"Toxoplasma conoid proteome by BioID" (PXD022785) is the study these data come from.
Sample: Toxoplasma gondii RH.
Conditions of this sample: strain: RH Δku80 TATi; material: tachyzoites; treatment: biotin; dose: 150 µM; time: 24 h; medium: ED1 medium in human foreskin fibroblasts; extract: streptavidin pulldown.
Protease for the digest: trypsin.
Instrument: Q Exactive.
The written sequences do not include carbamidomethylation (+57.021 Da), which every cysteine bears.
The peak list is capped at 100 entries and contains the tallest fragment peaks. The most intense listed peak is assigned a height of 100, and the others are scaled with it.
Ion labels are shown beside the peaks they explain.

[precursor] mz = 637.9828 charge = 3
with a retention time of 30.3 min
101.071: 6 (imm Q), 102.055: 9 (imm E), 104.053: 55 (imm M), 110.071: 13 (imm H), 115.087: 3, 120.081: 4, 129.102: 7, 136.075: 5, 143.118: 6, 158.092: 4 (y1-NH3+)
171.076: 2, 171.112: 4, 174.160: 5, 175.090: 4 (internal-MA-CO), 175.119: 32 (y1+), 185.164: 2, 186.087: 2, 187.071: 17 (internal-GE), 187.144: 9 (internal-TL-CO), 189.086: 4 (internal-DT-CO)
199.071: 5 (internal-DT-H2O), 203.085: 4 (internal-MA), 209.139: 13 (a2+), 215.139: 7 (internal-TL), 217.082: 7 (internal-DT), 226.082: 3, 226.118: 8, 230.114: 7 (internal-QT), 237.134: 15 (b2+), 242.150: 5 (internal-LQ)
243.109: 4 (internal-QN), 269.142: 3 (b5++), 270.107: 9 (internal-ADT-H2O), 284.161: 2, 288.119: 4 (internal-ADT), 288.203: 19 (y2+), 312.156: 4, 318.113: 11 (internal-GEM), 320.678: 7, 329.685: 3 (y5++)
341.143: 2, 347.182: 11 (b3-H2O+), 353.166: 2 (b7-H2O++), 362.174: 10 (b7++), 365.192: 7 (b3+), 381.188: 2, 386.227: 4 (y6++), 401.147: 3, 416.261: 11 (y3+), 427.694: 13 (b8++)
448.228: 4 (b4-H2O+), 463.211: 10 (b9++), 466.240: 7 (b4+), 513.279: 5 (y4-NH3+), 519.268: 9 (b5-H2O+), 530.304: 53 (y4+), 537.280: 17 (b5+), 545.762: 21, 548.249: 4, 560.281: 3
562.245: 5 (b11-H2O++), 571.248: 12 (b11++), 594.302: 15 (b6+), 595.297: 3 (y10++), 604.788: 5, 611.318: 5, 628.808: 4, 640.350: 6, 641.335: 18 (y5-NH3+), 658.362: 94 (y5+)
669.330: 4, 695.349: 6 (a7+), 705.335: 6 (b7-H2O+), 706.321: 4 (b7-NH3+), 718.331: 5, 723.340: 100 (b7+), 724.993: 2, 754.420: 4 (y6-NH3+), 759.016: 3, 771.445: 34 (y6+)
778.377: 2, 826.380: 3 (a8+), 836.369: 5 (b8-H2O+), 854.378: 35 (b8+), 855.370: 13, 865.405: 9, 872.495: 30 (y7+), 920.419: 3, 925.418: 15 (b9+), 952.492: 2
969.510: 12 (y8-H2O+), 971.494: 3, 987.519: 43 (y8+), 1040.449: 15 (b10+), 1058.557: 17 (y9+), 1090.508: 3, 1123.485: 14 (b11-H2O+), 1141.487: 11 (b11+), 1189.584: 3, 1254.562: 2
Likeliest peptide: HVQTAGEMADTLQNQLR
Reliability: 99%
Could also be: none found
Share of listed intensity explained: 84% | Bond coverage: 15 of 16 | Protein: Emp24/gp25L/p24 family protein (BN1205_094830, B6KAE3) | Location: 526-542 | Taxon: Toxoplasma gondii | Neutral mass: 1910.927 Da | Residues whose order the peaks leave open: H1-V2